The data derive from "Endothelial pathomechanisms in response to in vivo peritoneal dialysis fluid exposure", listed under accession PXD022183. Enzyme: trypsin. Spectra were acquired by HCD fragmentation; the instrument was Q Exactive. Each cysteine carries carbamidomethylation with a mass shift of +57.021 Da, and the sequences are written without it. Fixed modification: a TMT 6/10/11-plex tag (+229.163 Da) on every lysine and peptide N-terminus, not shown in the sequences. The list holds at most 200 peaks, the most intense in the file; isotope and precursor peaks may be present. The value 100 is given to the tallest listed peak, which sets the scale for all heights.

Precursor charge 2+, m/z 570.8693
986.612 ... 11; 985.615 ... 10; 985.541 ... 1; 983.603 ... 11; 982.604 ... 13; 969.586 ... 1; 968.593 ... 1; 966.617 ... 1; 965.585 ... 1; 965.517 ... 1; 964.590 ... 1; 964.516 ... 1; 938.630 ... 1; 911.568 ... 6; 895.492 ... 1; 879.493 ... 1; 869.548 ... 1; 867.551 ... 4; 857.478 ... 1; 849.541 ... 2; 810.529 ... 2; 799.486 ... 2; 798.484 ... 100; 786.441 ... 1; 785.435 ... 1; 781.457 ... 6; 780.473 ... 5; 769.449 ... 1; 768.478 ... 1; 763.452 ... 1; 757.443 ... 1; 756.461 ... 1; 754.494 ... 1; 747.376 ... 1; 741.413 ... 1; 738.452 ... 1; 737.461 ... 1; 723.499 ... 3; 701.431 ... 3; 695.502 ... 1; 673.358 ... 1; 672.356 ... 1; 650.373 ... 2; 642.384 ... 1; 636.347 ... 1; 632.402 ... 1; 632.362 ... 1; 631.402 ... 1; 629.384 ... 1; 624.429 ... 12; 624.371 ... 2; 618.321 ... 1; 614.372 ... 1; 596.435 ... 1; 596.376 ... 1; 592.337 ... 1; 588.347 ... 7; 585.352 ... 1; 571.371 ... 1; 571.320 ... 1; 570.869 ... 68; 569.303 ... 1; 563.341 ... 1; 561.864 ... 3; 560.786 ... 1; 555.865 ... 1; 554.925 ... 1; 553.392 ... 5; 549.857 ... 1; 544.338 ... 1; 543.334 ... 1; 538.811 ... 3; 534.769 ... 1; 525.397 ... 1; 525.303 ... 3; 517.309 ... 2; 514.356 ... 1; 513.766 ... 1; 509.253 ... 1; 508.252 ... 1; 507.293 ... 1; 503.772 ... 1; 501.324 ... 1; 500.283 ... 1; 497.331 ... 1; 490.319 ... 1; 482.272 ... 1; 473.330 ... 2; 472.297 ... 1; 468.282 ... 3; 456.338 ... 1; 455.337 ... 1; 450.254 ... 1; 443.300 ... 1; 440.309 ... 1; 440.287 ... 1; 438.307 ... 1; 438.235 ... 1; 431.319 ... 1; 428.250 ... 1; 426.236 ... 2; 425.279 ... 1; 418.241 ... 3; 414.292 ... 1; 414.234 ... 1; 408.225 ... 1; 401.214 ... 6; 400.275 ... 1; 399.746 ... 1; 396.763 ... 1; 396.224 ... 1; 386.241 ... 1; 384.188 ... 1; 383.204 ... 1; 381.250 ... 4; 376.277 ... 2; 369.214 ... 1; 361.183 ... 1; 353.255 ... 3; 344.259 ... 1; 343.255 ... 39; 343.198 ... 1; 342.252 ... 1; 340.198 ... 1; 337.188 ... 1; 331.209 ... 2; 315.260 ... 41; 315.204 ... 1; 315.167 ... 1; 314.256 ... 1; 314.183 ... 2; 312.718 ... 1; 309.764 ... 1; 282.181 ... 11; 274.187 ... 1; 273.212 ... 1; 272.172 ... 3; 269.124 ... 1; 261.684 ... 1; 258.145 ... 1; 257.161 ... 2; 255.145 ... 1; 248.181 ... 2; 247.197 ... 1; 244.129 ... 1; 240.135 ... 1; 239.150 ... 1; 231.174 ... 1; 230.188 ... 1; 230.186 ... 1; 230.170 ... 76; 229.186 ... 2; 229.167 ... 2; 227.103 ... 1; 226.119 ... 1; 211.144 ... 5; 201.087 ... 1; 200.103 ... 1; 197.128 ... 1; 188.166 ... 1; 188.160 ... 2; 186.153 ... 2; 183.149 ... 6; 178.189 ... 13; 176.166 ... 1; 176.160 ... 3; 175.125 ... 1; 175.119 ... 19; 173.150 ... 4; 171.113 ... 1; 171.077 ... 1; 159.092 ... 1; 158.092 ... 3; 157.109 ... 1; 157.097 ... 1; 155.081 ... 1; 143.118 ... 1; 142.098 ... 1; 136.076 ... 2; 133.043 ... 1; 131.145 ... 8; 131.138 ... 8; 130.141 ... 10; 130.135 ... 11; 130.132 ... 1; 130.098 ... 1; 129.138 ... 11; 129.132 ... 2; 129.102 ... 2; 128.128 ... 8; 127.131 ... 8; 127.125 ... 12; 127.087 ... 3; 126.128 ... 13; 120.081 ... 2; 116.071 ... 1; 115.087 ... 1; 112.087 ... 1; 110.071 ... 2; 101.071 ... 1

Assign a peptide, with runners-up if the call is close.
1. IPIAVSGVR - 99%

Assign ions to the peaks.
112.087 -> immonium R-NH3, 126.128 -> tag reporter, 127.125 -> tag reporter, 127.131 -> tag reporter, 128.128 -> tag reporter, 129.102 -> GV-CO internal, 129.132 -> tag reporter, 129.138 -> tag reporter, 130.132 -> tag reporter, 130.135 -> tag reporter, 130.141 -> tag reporter, 131.138 -> tag reporter, 131.145 -> tag reporter, 143.118 -> AV-CO internal, 157.097 -> GV internal, 157.109 -> y1-H2O, 158.092 -> y1-NH3, 171.113 -> AV internal, 175.119 -> y1, 183.149 -> PI-CO internal, 211.144 -> PI internal, 226.119 -> VSG-H2O internal, 230.170 -> cleaved tag, 231.174 -> cleaved tag iso1, 240.135 -> AVS-H2O internal, 244.129 -> VSG internal, 257.161 -> y2-NH3, 258.145 -> AVS internal, 274.187 -> y2, 282.181 -> PIA internal, 314.183 -> y3-NH3, 315.167 -> AVSG internal, 315.260 -> a1, 331.209 -> y3, 343.198 -> VSGV internal, 343.255 -> b1, 344.259 -> b1 iso1, 381.250 -> PIAV internal, 399.746 -> y8 2+, 401.214 -> y4-NH3, 418.241 -> y4, 440.309 -> b2, 468.282 -> PIAVS internal, 500.283 -> y5-NH3, 517.309 -> y5, 525.303 -> PIAVSG internal, 525.397 -> a3, 553.392 -> b3, 561.864 -> p-H2O 2+, 570.869 -> p 2+, 571.371 -> p 2+ iso1, 588.347 -> y6, 596.435 -> a4, 624.429 -> b4, 695.502 -> a5, 701.431 -> y7, 723.499 -> b5, 780.473 -> y8-H2O, 781.457 -> y8-NH3, 798.484 -> y8, 799.486 -> y8 iso1, 810.529 -> b6, 849.541 -> b7-H2O, 867.551 -> b7, 938.630 -> a8, 966.617 -> b8